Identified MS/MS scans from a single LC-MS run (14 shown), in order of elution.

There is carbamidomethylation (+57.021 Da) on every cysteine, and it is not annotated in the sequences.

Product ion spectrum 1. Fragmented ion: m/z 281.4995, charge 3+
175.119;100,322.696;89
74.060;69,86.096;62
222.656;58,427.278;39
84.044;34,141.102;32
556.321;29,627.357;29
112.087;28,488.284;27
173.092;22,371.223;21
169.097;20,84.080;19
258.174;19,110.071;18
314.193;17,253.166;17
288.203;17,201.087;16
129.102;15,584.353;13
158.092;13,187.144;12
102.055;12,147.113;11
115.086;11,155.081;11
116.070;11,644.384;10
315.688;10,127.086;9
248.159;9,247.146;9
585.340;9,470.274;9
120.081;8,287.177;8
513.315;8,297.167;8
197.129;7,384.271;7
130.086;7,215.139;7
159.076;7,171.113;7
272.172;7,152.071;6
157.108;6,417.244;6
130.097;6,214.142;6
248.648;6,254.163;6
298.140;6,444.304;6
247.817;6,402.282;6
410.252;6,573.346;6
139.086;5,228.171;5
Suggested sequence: TPAELRR, almost certain, 99%
Mods: none
Molecular formula: C35H63N13O11
Share of listed intensity explained: 68%
Backbone bonds with an ion: 5 of 6
Order taken from the database: L5-R6
Peak identities: 74.060 (a1), 84.044 (immonium E-H2O), 86.096 (immonium L/I), 102.055 (immonium E), 112.087 (immonium R-NH3), 141.102 (int. PA-CO), 157.108 (y1-H2O), 158.092 (y1-NH3), 169.097 (int. PA), 171.113 (a2), 173.092 (int. AE-CO), 175.119 (y1), 201.087 (int. AE), 214.142 (y3-NH3++), 222.656 (y3++), 247.817 (y6+++), 287.177 (y4++), 298.140 (int. PAE), 314.193 (y2-NH3), 322.696 (y5++), 371.223 (y6++), 427.278 (y3-NH3), 444.304 (y3), 470.274 (int. AELR), 556.321 (y4-NH3), 573.346 (y4), 627.357 (y5-NH3), 644.384 (y5)

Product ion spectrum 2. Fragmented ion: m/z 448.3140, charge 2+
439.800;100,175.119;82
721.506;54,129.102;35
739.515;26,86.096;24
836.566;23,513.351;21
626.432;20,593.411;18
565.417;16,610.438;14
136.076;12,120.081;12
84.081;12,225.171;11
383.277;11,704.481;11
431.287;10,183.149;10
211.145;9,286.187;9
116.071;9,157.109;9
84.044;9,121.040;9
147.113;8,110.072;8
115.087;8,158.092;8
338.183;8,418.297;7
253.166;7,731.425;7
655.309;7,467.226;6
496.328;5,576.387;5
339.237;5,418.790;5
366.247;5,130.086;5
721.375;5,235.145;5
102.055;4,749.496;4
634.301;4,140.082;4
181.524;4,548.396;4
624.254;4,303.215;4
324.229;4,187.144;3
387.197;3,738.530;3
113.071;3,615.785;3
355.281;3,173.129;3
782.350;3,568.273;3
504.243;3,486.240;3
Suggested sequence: RLLPIKR, almost certain, 98%
Mods: none
Molecular formula: C41H78N14O8
Share of listed intensity explained: 63%
Backbone bonds with an ion: 5 of 6
Order taken from the database: P4-I5
Peak identities: 84.081 (immonium K-NH3), 86.096 (immonium L/I), 157.109 (y1-H2O), 158.092 (y1-NH3), 175.119 (y1), 183.149 (int. LP-CO), 211.145 (int. LP), 253.166 (b2-NH3), 286.187 (y2-NH3), 303.215 (y2), 324.229 (int. LLP), 339.237 (int. PIK), 355.281 (a3), 366.247 (b3-NH3), 383.277 (b3), 439.800 (parent-NH3++), 496.328 (y4-NH3), 513.351 (y4), 565.417 (a5), 576.387 (b5-NH3), 593.411 (b5), 626.432 (y5), 704.481 (b6-NH3), 721.506 (b6), 739.515 (y6)

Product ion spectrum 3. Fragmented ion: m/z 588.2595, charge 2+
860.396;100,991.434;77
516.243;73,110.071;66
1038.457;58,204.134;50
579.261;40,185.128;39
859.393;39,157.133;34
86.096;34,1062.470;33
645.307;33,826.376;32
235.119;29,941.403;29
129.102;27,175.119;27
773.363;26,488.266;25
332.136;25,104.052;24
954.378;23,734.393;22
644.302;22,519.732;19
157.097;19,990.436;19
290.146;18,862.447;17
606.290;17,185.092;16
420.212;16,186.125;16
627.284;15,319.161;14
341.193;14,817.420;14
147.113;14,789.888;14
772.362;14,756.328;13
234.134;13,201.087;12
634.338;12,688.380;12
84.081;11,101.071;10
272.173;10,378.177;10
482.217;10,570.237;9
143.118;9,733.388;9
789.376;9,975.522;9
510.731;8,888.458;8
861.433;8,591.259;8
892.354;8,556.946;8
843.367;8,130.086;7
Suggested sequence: HPDGYWTDGK, almost certain, 99%
Mods: none
Molecular formula: C53H70N14O17
Share of listed intensity explained: 35%
Backbone bonds with an ion: 8 of 9
Order taken from the database: G4-Y5
Peak identities: 84.081 (immonium K-NH3), 110.071 (immonium H), 129.102 (y1-H2O), 130.086 (y1-NH3), 147.113 (y1), 186.125 (y2-H2O), 204.134 (y2), 235.119 (b2), 319.161 (y3), 332.136 (b3-H2O), 420.212 (y4), 510.731 (y9-H2O++), 519.732 (y9++), 570.237 (b5), 579.261 (parent-H2O++), 606.290 (y5), 826.376 (y7), 941.403 (y8), 954.378 (b8-H2O), 1038.457 (y9)
Another precursor seems to contribute: LAMSQQPEDR/2 at m/z 587.78, with 175.119 (y1), 185.128 (b2), 290.146 (y2), 516.243 (y4), 644.302 (y5), 772.362 (y6), 859.393 (y7), 990.436 (y8)

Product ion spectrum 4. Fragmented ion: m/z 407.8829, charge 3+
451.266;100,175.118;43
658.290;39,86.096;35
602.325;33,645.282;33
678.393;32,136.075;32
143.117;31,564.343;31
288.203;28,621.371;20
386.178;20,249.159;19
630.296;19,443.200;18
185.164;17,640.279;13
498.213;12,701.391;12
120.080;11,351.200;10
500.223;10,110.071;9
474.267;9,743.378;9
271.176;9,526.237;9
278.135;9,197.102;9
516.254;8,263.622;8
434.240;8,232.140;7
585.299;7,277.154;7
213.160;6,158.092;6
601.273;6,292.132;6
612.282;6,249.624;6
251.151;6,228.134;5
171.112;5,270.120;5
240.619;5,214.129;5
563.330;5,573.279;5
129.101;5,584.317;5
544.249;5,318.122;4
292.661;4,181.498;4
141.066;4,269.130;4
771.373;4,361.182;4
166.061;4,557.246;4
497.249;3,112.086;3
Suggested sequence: GRGDGTGGLYIR, almost certain, 99%
Mods: none
Molecular formula: C51H84N18O17
Share of listed intensity explained: 65%
Backbone bonds with an ion: 9 of 11
Order taken from the database: G1-R2, G3-D4
Peak identities: 86.096 (immonium L/I), 112.086 (immonium R-NH3), 136.075 (immonium Y), 143.117 (int. GL-CO), 158.092 (y1-NH3), 171.112 (int. GL), 175.118 (y1), 197.102 (b2-NH3), 214.129 (b2), 228.134 (int. GGL), 249.159 (int. LY-CO), 263.622 (b6-H2O++), 271.176 (y2-NH3), 277.154 (int. LY), 288.203 (y2), 292.132 (b7-H2O++), 386.178 (b4), 434.240 (y3-NH3), 443.200 (b5), 451.266 (y3), 516.254 (a6), 526.237 (b6-H2O), 544.249 (b6), 601.273 (b7), 621.371 (y5), 630.296 (a8), 640.279 (b8-H2O), 658.290 (b8), 678.393 (y6), 743.378 (a9), 771.373 (b9)
Another precursor seems to contribute: LVQLEGR/2 at m/z 407.74, with 213.160 (b2), 232.140 (y2), 361.182 (y3), 474.267 (y4), 602.325 (y5), 701.391 (y6)

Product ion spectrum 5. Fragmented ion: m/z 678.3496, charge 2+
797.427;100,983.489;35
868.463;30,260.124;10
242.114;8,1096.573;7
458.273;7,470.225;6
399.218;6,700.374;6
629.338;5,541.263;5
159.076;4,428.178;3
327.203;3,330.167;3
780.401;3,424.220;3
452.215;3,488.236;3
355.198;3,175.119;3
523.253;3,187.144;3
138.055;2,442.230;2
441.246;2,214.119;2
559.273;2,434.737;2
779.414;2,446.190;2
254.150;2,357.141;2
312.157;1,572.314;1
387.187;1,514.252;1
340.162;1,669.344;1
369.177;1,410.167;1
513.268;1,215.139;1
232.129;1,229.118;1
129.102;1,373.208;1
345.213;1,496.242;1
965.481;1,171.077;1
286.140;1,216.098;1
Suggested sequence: TGTLDAPAGNPSVR, almost certain, 99%
Mods: none
Molecular formula: C56H94N18O21
Share of listed intensity explained: 87%
Backbone bonds with an ion: 10 of 13
Order taken from the database: T1-G2, P11-V13
Peak identities: 159.076 (b2), 175.119 (y1), 187.144 (int. TL-CO), 215.139 (int. TL), 229.118 (int. LD), 232.129 (a3), 242.114 (b3-H2O), 260.124 (b3), 312.157 (int. TLD-H2O), 330.167 (int. TLD), 340.162 (int. PAGN), 345.213 (a4), 355.198 (b4-H2O), 373.208 (b4), 387.187 (int. GTLD), 399.218 (y8++), 434.737 (y9++), 441.246 (y4-NH3), 458.273 (y4), 470.225 (b5-H2O), 488.236 (b5), 541.263 (b6-H2O), 559.273 (b6), 572.314 (y5), 629.338 (y6), 669.344 (parent-H2O++), 700.374 (y7), 779.414 (y8-H2O), 780.401 (y8-NH3), 797.427 (y8), 868.463 (y9), 965.481 (y10-H2O), 983.489 (y10), 1096.573 (y11)

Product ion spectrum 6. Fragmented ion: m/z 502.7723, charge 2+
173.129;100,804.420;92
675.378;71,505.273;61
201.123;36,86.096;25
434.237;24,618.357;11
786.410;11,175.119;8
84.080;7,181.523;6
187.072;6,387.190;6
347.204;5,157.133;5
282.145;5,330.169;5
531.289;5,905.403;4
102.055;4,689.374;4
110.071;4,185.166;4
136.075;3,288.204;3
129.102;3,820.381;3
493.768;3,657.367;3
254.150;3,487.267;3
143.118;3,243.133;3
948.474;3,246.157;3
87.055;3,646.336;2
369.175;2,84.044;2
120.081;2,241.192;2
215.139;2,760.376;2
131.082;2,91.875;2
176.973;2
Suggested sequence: SLEGIASTAR, almost certain, 99%
Mods: none
Molecular formula: C41H73N13O16
Share of listed intensity explained: 85%
Backbone bonds with an ion: 8 of 9
Order taken from the database: S1-L2
Peak identities: 84.044 (immonium E-H2O), 86.096 (immonium L/I), 102.055 (immonium E), 173.129 (a2), 175.119 (y1), 187.072 (int. EG), 201.123 (b2), 215.139 (int. LE-CO), 243.133 (int. LE), 246.157 (y2), 330.169 (b3), 347.204 (y3), 369.175 (b4-H2O), 387.190 (b4), 434.237 (y4), 487.267 (y5-H2O), 493.768 (parent-H2O++), 505.273 (y5), 618.357 (y6), 657.367 (y7-H2O), 675.378 (y7), 786.410 (y8-H2O), 804.420 (y8)

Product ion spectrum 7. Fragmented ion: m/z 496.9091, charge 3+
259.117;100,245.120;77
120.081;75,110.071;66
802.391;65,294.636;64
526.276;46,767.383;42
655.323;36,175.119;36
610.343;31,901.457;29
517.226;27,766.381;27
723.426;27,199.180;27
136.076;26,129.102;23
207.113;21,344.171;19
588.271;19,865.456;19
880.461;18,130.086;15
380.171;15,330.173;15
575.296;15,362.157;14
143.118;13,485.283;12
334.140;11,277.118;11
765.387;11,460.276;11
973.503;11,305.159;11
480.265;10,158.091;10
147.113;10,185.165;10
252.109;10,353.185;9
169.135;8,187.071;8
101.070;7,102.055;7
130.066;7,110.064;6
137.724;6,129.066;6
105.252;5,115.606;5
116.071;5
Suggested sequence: HNQHAVFEGFFR, almost certain, 99%
Mods: none
Molecular formula: C69H93N21O17
Share of listed intensity explained: 57%
Backbone bonds with an ion: 8 of 11
Order taken from the database: H1-N2, G9-F11
Peak identities: 101.070 (immonium Q), 102.055 (immonium E), 110.071 (immonium H), 120.081 (immonium F), 158.091 (y1-NH3), 175.119 (y1), 187.071 (int. EG), 252.109 (b2), 259.117 (b4++), 277.118 (int. FE), 294.636 (b5++), 305.159 (y2-NH3), 334.140 (int. FEG), 344.171 (b6++), 362.157 (b3-H2O), 380.171 (b3), 517.226 (b4), 526.276 (y4), 588.271 (b5), 655.323 (y5), 802.391 (y6), 901.457 (y7)

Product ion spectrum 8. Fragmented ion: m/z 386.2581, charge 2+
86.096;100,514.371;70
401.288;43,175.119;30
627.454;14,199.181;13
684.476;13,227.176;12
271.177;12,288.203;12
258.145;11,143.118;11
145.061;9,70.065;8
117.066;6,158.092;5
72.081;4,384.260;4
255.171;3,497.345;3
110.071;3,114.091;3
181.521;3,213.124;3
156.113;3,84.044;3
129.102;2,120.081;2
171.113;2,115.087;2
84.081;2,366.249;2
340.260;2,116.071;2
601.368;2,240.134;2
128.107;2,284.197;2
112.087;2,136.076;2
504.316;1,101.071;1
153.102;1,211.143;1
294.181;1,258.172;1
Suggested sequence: SGLLLLR, almost certain, 99%
Mods: none
Molecular formula: C35H66N10O9
Share of listed intensity explained: 86%
Backbone bonds with an ion: 6 of 6
Order taken from the database: none
Peak identities: 86.096 (immonium L/I), 112.087 (immonium R-NH3), 117.066 (a2), 143.118 (int. GL-CO), 145.061 (b2), 158.092 (y1-NH3), 171.113 (int. GL), 175.119 (y1), 199.181 (int. LL-CO), 227.176 (int. LL), 240.134 (b3-H2O), 258.145 (b3), 271.177 (y2-NH3), 284.197 (int. GLL), 288.203 (y2), 340.260 (int. LLL), 384.260 (y3-NH3), 401.288 (y3), 497.345 (y4-NH3), 514.371 (y4), 627.454 (y5), 684.476 (y6)

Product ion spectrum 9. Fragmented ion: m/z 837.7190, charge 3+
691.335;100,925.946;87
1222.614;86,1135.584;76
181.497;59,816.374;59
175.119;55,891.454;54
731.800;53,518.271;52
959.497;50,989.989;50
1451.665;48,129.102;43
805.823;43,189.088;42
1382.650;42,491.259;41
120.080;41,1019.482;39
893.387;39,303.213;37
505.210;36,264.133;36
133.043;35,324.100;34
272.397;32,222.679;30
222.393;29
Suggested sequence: SECGVQGTQLGGDSPFSLGSEDRK, highly likely, 90%
Mods: only the fixed ones
Molecular formula: C102H163N31O41S
Share of listed intensity explained: 49%
Backbone bonds with an ion: 8 of 23
Order taken from the database: S1-V5, G7-L10, G11-D13, P15-F16, S17-L18, G19-D22, R23-K24
Peak identities: 120.080 (immonium F), 129.102 (y1-H2O), 133.043 (immonium C(cam)), 189.088 (a2), 303.213 (y2), 691.335 (y6), 891.454 (y8), 925.946 (y18++), 989.989 (y19++), 1135.584 (y10), 1222.614 (y11), 1451.665 (y14)

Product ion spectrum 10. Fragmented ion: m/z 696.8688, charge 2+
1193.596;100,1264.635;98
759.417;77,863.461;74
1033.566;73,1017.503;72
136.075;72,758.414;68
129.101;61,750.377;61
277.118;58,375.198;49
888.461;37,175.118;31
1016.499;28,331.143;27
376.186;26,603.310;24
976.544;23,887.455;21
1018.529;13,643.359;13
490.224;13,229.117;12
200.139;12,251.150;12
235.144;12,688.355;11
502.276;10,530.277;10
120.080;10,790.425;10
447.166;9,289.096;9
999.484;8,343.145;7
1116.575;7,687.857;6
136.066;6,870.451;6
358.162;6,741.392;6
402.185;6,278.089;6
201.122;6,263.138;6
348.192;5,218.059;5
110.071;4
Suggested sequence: KACGLLFLDAER, almost certain, 99%
Mods: only the fixed ones
Molecular formula: C61H101N17O18S
Share of listed intensity explained: 55%
Backbone bonds with an ion: 10 of 11
Order taken from the database: A10-E11
Peak identities: 120.080 (immonium F), 175.118 (y1), 200.139 (b2), 201.122 (int. LD-CO), 218.059 (int. CG), 229.117 (int. LD), 289.096 (int. ACG), 331.143 (int. CGL), 343.145 (b3-NH3), 375.198 (y3), 376.186 (int. FLD), 490.224 (y4), 502.276 (a5), 530.277 (b5), 603.310 (y5), 643.359 (b6), 687.857 (parent-H2O++), 688.355 (parent-NH3++), 750.377 (y6), 790.425 (b7), 863.461 (y7), 976.544 (y8), 1018.529 (b9), 1033.566 (y9), 1193.596 (y10), 1264.635 (y11)

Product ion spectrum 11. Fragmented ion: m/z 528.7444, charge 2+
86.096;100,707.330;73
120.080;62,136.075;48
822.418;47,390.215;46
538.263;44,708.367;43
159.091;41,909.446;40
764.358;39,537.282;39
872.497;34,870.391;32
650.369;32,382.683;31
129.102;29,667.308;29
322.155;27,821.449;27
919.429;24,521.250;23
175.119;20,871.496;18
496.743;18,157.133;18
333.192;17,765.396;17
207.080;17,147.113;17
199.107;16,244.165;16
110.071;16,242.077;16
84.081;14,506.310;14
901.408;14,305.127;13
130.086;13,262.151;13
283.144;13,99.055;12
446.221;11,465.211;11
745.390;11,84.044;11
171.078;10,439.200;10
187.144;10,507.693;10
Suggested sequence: M(+15.99)SGDLFGWK, almost certain, 99%
Mods: oxidation on M1
Molecular formula: C48H69N11O14S
Share of listed intensity explained: 44%
Backbone bonds with an ion: 8 of 8
Order taken from the database: none
Peak identities: 84.081 (immonium K-NH3), 86.096 (immonium L/I), 120.080 (immonium F), 129.102 (y1-H2O), 130.086 (y1-NH3), 147.113 (y1), 159.091 (immonium W), 171.078 (b2-CH4SO), 207.080 (a2), 333.192 (y2), 390.215 (y3), 446.221 (y8-H2O++), 496.743 (parent-CH4SO++), 537.282 (y4), 650.369 (y5), 765.396 (y6), 822.418 (y7), 909.446 (y8)
Another precursor seems to contribute: GIVHVSDLPEFESR/3 at m/z 528.94, with 175.119 (y1), 262.151 (y2), 506.310 (b5), 538.263 (y4), 667.308 (y5), 708.367 (b7), 764.358 (y6), 821.449 (b8)

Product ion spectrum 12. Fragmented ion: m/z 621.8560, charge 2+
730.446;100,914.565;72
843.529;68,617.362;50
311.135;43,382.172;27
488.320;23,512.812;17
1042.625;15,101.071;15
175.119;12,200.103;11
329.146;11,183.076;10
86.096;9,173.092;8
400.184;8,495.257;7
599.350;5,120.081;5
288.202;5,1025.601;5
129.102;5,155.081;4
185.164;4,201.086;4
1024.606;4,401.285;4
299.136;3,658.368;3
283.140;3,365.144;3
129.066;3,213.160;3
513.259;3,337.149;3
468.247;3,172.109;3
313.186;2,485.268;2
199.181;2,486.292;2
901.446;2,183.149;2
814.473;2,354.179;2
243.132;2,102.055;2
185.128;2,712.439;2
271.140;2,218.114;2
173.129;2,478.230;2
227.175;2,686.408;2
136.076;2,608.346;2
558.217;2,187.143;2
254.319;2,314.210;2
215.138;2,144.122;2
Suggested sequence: EAQALLESLLR, almost certain, 99%
Mods: none
Molecular formula: C54H95N15O18
Share of listed intensity explained: 89%
Backbone bonds with an ion: 9 of 10
Order taken from the database: E1-A2
Peak identities: 86.096 (immonium L/I), 101.071 (immonium Q), 102.055 (a1), 172.109 (int. AQ-CO), 173.092 (a2), 175.119 (y1), 183.076 (b2-H2O), 185.128 (int. AL), 199.181 (int. LL-CO), 200.103 (int. AQ), 201.086 (b2), 215.138 (int. LE-CO), 227.175 (int. LL), 243.132 (int. LE), 271.140 (int. AQA), 288.202 (y2), 311.135 (b3-H2O), 313.186 (int. QAL), 314.210 (int. SLL), 329.146 (b3), 382.172 (b4-H2O), 400.184 (b4), 401.285 (y3), 485.268 (a5), 488.320 (y4), 495.257 (b5-H2O), 512.812 (y9-H2O++), 513.259 (b5), 599.350 (y5-H2O), 608.346 (b6-H2O), 617.362 (y5), 712.439 (y6-H2O), 730.446 (y6), 843.529 (y7), 914.565 (y8), 1024.606 (y9-H2O), 1025.601 (y9-NH3), 1042.625 (y9)

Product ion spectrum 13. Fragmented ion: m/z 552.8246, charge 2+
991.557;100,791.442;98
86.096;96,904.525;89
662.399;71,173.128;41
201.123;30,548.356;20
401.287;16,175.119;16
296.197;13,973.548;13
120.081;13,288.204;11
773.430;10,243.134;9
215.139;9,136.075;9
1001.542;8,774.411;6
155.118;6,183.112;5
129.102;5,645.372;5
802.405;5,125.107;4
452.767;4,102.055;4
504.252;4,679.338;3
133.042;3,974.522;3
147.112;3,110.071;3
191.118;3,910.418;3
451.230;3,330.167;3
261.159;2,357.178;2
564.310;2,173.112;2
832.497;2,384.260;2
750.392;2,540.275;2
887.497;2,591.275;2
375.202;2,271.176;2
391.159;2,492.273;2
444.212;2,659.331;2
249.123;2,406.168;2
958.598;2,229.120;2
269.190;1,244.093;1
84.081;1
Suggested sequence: LSLENFLLR, almost certain, 99%
Mods: none
Molecular formula: C51H85N13O14
Share of listed intensity explained: 89%
Backbone bonds with an ion: 8 of 8
Order taken from the database: none
Peak identities: 86.096 (immonium L/I), 102.055 (immonium E), 120.081 (immonium F), 173.128 (a2), 175.119 (y1), 183.112 (b2-H2O), 201.123 (b2), 215.139 (int. LE-CO), 243.134 (int. LE), 244.093 (int. EN), 261.159 (int. FL), 271.176 (y2-NH3), 288.204 (y2), 296.197 (b3-H2O), 330.167 (int. SLE), 357.178 (int. LEN), 375.202 (int. NFL), 384.260 (y3-NH3), 391.159 (int. ENF), 401.287 (y3), 444.212 (int. SLEN), 452.767 (y7++), 548.356 (y4), 645.372 (y5-NH3), 662.399 (y5), 773.430 (y6-H2O), 774.411 (y6-NH3), 791.442 (y6), 887.497 (y7-NH3), 904.525 (y7), 973.548 (y8-H2O), 991.557 (y8)

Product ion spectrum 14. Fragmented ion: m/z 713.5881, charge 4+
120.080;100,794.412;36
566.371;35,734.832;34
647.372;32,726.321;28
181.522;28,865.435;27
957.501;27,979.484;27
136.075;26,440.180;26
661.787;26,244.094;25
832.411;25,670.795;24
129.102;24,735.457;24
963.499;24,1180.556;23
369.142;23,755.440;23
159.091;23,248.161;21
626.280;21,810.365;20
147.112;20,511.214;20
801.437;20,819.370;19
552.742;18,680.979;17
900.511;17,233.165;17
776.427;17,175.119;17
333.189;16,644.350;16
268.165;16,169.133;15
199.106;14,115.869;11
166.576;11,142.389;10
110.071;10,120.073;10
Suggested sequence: QDAAAAAEAADHFAQVSAFNAM(+15.99)QSALTK, highly likely, 90%
Mods: oxidation on M22
Molecular formula: C121H187N35O43S
Share of listed intensity explained: 55%
Backbone bonds with an ion: 9 of 27
Order taken from the database: Q1-D2, A3-A14, V16-F19, Q23-L26
Peak identities: 110.071 (immonium H), 120.080 (immonium F), 129.102 (y1-H2O), 147.112 (y1), 244.094 (b2), 248.161 (y2), 369.142 (b4-NH3), 440.180 (b5-NH3), 511.214 (b6-NH3), 552.742 (b12-H2O++), 626.280 (b13-H2O++), 647.372 (y6), 661.787 (b14-H2O++), 670.795 (b14++), 726.321 (b15-NH3++), 734.832 (b15++), 794.412 (y7), 819.370 (b17-NH3++), 865.435 (y8), 979.484 (y9), 1180.556 (y11-NH3)

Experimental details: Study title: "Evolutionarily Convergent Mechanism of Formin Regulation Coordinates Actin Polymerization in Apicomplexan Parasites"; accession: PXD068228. Biological source: Toxoplasma gondii ME49. The study asks how formin 1 (FRM1) in Toxoplasma gondii is positioned at the parasite apex and regulated during the switch from intracellular replication to motility. Proteins bound to beads, likely co-purifying with FRM1, were identified by mass spectrometry; this revealed a complex with a protein methyltransferase. Sample details: strain: ME49; extract: in-gel tryptic digest. Digestion: trypsin. Instrument | Orbitrap Eclipse.